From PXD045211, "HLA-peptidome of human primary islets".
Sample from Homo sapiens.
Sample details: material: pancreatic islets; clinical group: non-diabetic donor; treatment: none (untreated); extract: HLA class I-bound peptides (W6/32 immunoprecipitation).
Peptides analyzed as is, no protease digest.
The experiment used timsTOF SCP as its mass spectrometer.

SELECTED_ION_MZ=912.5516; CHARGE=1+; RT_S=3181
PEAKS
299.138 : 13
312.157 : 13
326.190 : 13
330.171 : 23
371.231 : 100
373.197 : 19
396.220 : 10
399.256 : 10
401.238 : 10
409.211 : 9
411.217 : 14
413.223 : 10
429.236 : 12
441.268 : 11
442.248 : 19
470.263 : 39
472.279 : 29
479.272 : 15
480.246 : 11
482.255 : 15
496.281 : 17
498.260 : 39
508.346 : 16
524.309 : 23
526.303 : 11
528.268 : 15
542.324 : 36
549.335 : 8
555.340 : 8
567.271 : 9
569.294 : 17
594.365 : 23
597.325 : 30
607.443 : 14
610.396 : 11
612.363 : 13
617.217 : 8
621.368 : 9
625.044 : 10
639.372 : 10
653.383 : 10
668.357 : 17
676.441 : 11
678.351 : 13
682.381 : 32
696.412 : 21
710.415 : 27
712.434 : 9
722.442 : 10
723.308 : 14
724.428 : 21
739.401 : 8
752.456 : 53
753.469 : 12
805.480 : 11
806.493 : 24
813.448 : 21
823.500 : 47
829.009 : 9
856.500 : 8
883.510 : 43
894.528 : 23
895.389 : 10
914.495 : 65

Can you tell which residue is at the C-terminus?
Alanine (A).

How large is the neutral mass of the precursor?
It comes to 911.544 Da, via (m/z − 1.00728) × 1.

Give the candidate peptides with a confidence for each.
ILVDTPLAA (confidence 0.99)

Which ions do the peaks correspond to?
371.231 y4 | 752.456 b7 | 823.500 b8 | 542.324 b5 | 472.279 y5 | 894.528 p-H2O | 524.309 b5-H2O | 569.294 y6-H2O | 668.357 y7-H2O | 753.469 b7 isotope | 429.236 internal LVDT | 441.268 b4 | 805.480 b8-H2O | 639.372 b6 | 621.368 b6-H2O

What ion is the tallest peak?
The identity of the m/z 371.231 peak is y4: the last 4 residues (PLAA), charge 1+.

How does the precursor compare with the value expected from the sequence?
By calculation the m/z is 912.5401, which means an error of +12.6 ppm.

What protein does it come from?
V-type proton ATPase subunit d 1 (ATP6V0D1, P61421), residues 154 to 162.